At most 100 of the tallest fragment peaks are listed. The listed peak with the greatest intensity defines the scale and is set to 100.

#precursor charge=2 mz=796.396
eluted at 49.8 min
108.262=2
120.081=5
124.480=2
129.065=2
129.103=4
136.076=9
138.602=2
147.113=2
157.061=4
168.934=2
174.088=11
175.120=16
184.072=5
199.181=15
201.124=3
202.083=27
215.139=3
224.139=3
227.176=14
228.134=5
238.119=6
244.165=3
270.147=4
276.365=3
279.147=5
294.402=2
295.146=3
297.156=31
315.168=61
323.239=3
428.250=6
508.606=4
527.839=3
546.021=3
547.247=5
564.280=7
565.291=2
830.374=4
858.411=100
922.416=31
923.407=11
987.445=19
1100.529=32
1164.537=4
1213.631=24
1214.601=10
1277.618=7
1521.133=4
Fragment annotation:
175.120  y1+ +R
564.280  y4+ +PYE
922.416  y7+ +PM(ox)N
1164.537  y9+ +LE
1277.618  y10+ +L
202.083  b2+ +NS
315.168  b3+ +I
428.250  b4+ +L
547.247  y4-NH3+
858.411  y7-CH4SO+
1213.631  y10-CH4SO+
184.072  b2-H2O+
297.156  b3-H2O+
174.088  a2+
199.181  internal IL-CO
201.124  internal SI
227.176  internal IL
136.076  imm(Y)
Best candidate: NSILLEPM(ox)NPYER
Confidence: very high
Competing matches: nothing close
Elemental formula: C69H110N18O23S
Monoisotopic mass: 1590.7712 Da
Matched intensity: 70%
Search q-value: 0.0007
Precursor neutral mass: 1590.777 Da

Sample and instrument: Conditions of this sample: material: cell pellet. Digestion of the proteins employed trypsin. Acquisition was done on Q Exactive.